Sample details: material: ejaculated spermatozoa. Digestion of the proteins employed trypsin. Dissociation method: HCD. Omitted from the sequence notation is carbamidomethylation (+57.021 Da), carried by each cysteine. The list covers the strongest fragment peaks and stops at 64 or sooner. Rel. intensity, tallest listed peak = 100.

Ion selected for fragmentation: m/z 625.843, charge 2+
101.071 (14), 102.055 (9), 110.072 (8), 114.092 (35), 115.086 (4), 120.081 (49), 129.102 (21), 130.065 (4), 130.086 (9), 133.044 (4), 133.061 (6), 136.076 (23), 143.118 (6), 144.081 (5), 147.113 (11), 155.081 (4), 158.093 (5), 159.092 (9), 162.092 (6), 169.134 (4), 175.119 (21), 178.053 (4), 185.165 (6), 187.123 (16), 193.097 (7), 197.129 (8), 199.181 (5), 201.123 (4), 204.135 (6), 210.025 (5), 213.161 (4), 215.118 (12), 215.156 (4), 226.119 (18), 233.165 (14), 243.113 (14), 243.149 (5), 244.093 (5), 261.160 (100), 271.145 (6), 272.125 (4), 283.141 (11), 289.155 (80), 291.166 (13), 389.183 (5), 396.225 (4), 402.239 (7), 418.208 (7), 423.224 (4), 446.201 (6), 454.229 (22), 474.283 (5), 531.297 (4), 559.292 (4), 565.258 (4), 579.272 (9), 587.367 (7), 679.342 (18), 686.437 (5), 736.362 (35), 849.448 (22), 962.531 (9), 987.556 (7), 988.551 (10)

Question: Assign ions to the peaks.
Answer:
* 147.113 = y1 +K
* 204.135 = y2 +G
* 291.166 = y3 +S
* 454.229 = y4 +Y
* 679.342 = y6 +PQ
* 736.362 = y7 +G
* 849.448 = y8 +L
* 962.531 = y9 +I
* 289.155 = b2 +(+42.01)-VF
* 402.239 = b3 +I
* 129.102 = y1-H2O
* 130.086 = y1-NH3
* 565.258 = y5-NH3
* 271.145 = b2-H2O
* 114.092 = a1
* 261.160 = a2
* 155.081 = GP internal
* 226.119 = PQ internal
* 283.141 = GPQ internal
* 389.183 = PQY internal
* 396.225 = LGPQ internal
* 446.201 = GPQY internal
* 101.071 = Imm-Q
* 120.081 = Imm-F
* 136.076 = Imm-Y

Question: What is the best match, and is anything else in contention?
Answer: (+42.01)-VFILGPQYSGK
Confidence: 99%
Next best: -

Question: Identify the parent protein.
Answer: Adenylate kinase 9 (AK9, Q5TCS8), residues 394 to 404.